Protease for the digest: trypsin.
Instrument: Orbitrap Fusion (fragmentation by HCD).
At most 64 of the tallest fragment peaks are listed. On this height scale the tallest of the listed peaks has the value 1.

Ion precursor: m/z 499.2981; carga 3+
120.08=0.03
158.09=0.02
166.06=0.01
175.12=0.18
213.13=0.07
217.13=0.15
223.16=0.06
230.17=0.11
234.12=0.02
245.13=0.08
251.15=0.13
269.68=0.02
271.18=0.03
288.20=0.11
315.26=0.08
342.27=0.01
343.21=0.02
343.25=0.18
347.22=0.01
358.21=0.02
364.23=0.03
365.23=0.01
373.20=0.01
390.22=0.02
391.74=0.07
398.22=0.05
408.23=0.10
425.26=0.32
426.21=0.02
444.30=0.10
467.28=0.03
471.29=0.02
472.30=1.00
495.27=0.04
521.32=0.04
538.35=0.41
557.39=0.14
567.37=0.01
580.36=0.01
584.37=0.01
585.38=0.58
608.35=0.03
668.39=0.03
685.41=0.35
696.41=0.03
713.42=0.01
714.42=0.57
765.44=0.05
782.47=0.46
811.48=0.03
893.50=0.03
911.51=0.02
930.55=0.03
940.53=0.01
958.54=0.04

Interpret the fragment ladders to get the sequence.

Given a precursor m/z of 499.2981 and a charge of 3+, the neutral mass equals 1494.872 Da.

Beginning at water plus a proton (19.018), read the y ions from the C-terminus:
y1 175.12: +156.10 = R
y2 288.20: +113.08 = L/I
y3 425.26: +137.06 = H
y4 538.35: +113.09 = L/I
y5 685.41: +147.06 = F
y6 782.47: +97.06 = P
y7 911.51: +129.04 = E
MH+ exceeds the last y ion by 584.37, corresponding to a gap (residues unknown)

The b series goes from the N-terminus, and its starting value is a proton (1.007):
b1 343.25: +342.24 = L/I with the terminal +229.16
b2 472.30: +129.05 = E
b3 585.38: +113.08 = L/I
b4 714.42: +129.04 = E
b5 811.48: +97.06 = P
b6 958.54: +147.06 = F

(+229.16)-IELEPFLHLR is the matched peptide, and its calculated mass is 1494.876 Da. Note that the steps do not separate L from I.

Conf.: confident, 99%
Annotation:
ion	m/z
imm(F)	120.08
y1-NH3	158.09
y1	175.12
y3++	213.13
int PF-CO	217.13
int LH-CO	223.16
whole tag	230.17
int PF	245.13
int LH	251.15
y4++	269.68
y2-NH3	271.18
y2	288.20
a1	315.26
y5++	343.21
b1	343.25
int PFL	358.21
int LHL	364.23
y6++	391.74
int FLH	398.22
y3-NH3	408.23
y3	425.26
a2	444.30
b2	472.30
int PFLH	495.27
y4-NH3	521.32
y4	538.35
a3	557.39
b3-H2O	567.37
b3	585.38
int PFLHL	608.35
y5-NH3	668.39
y5	685.41
b4-H2O	696.41
b4	714.42
y6-NH3	765.44
y6	782.47
b5	811.48
y7-H2O	893.50
y7	911.51
a6	930.55
b6-H2O	940.53
b6	958.54